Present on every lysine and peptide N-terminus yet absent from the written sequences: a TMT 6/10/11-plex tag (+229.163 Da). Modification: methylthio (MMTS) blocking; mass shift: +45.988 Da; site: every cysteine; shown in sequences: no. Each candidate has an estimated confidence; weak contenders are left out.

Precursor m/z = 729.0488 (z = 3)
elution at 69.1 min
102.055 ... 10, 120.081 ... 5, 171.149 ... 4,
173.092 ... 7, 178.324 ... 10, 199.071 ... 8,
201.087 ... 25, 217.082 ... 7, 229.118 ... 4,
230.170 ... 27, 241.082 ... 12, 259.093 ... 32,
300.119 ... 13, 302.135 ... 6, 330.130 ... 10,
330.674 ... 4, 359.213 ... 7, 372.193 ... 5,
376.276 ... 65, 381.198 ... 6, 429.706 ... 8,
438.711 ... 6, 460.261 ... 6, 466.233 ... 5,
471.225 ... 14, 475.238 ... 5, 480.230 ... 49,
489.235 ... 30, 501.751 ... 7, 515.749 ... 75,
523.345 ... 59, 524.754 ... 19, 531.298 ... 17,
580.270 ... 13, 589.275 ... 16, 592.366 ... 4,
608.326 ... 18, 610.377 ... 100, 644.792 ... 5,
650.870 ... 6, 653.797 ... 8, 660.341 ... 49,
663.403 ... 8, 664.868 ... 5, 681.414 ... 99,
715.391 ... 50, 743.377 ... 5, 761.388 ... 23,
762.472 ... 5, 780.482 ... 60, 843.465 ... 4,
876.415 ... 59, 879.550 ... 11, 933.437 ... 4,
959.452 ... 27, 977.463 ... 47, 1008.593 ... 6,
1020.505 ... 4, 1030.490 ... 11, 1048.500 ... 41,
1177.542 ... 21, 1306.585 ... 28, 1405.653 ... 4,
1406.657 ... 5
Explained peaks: 376.276 [y1+], 523.345 [y2+], 610.377 [y3+], 681.414 [y4+], 780.482 [y5+], 879.550 [y6+], 1008.593 [y7+], 359.213 [b1+], 460.261 [b2+], 531.298 [b3+], 660.341 [b4+], 761.388 [b5+], 876.415 [b6+], 977.463 [b7+], 1048.500 [b8+], 1177.542 [b9+], 1306.585 [b10+], 1405.653 [b11+], 592.366 [y3-H2O+], 663.403 [y4-H2O+], 762.472 [y5-H2O+], 743.377 [b5-H2O+], 959.452 [b7-H2O+], 1030.490 [b8-H2O+], 1020.505 [a8+], 173.092 [int. TA], 199.071 [int. TD-H2O], 201.087 [int. AE], 217.082 [int. TD], 229.118 [int. Q[Deamidated]V], 241.082 [int. EQ[Deamidated]-H2O], 259.093 [int. EQ[Deamidated]], 302.135 [int. TAE], 330.130 [int. AEQ[Deamidated]], 102.055 [imm(E)], 120.081 [imm(F)], 230.170 [cleaved tag], 1406.657 [b11+ 13C]
Top hit: ETAETDTAEQ[Deamidated]VVASFK
Confidence: 0.99
Other candidates: nothing close
Modified residues: deamidation on Q10 | Molecular formula: C89[13C]8H155N19[15N]2O35 | Monoisotopic mass: 2184.1204 Da | Precursor mass error: +1.9 ppm | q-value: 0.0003 | From protein: Alpha-actinin-3 (Actn3, O88990) | Neutral mass: 2184.125 Da

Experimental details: Species of origin: Mus musculus. Tissue proteins extracted, trypsin digested, TMT 10-plex labeled and pooled; acetyl-lysine immunoaffinity enrichment, then TiO2 phosphopeptide enrichment of flow-through; 2D nanoLC-MS/MS on Dionex UltiMate 3000 with Orbitrap Fusion Lumos, MS2 quantification. Sample conditions: strain: C57BL/6J; material: quadriceps muscle; extract: TiO2 phosphopeptide enrichment (acetyl-lysine flow-through); sex: male; mixed groups: young, aged, aged + Corylin, pooled reference. enzyme=trypsin. Tandem mass spectra were obtained on Orbitrap Fusion Lumos.